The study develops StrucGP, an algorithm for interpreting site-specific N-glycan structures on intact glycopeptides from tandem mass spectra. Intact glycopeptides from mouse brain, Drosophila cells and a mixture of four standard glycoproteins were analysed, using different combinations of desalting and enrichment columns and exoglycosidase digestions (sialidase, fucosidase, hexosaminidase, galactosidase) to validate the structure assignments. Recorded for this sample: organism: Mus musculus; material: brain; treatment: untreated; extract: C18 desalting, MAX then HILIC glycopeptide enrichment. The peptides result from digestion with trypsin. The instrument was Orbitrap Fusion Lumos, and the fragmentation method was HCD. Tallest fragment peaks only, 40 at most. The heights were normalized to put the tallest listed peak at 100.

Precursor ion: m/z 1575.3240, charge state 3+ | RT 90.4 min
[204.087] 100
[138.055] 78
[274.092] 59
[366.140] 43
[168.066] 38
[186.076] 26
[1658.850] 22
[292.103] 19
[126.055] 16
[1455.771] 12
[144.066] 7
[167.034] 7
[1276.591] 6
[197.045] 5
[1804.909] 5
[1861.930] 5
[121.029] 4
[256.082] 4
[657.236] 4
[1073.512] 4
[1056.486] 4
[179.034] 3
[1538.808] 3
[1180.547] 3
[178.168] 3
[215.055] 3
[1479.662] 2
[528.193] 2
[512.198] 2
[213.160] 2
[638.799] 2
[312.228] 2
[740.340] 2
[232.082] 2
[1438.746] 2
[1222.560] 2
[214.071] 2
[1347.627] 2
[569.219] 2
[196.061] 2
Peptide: VLVAPPSEEANTTK, glycosylated (about 3268 Da of glycan, composition uncertain) [90%]
Observed mass: 4722.950 Da
Matched peaks: 138.055 = HexNAc fragment, 144.066 = HexNAc fragment, 168.066 = HexNAc-2H2O, 186.076 = HexNAc-H2O, 204.087 = HexNAc, 213.160 = b2, 274.092 = NeuAc-H2O, 292.103 = NeuAc, 312.228 = b3, 366.140 = HexHexNAc, 512.198 = HexHexNAcFuc, 528.193 = Hex2HexNAc, 657.236 = HexHexNAcNeuAc, 1056.486 = y10-NH3, 1073.512 = y10, 1455.771 = Y0, 1658.850 = Y1, 1804.909 = Y1+Fuc, 1861.930 = Y2